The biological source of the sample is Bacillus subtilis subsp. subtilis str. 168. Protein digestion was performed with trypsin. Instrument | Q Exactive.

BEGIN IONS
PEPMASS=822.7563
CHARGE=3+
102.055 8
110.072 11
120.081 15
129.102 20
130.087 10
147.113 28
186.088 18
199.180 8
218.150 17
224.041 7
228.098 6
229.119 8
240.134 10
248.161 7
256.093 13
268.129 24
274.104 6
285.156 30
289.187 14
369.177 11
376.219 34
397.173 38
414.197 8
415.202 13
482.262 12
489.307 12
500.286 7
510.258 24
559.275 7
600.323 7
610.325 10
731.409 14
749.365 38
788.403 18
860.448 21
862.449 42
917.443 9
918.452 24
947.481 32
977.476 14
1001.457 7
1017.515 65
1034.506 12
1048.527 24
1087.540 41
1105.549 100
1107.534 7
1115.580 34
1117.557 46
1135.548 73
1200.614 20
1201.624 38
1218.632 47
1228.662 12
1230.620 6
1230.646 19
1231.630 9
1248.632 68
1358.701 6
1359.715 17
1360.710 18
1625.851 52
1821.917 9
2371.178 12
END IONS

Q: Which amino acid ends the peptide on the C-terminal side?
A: K, lysine.

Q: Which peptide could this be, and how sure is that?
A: KGDFMGILN[Deamidated]GTIIGTSENQLSAAK
Probability: 99%

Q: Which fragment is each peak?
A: immonium E (102.06); immonium F (120.08); y1-18 (129.10); y1-17 (130.09); y1 (147.11); y2 (218.15); int(LN[Deamidated]) (229.12); int(N[Deamidated]GT-18) (256.09); int(N[Deamidated]GT) (274.10); y3 (289.19); y4 (376.22); y5 (489.31); b11-18^2 (559.28); y7 (731.41); b7 (749.37); y8 (860.45); b8 (862.45); y9 (947.48); b9 (977.48); b10 (1034.51); y10 (1048.53); y11-18 (1087.54); y11 (1105.55); b11 (1135.55); y12-18 (1200.61); y12 (1218.63); b12-18 (1230.62); b12-18 13C (1231.63); b12 (1248.63)

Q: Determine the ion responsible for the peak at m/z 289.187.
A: The peak at m/z 289.187 is the ion y3, which here means the last 3 residues (AAK), charge 1+.

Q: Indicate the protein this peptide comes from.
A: Protein YloV (yloV, O34751), residues 470 to 493.

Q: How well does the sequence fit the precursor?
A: With a calculated m/z of 822.7563, the error comes to 0.0 ppm.

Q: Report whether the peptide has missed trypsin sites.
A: It contains 1, located after K1.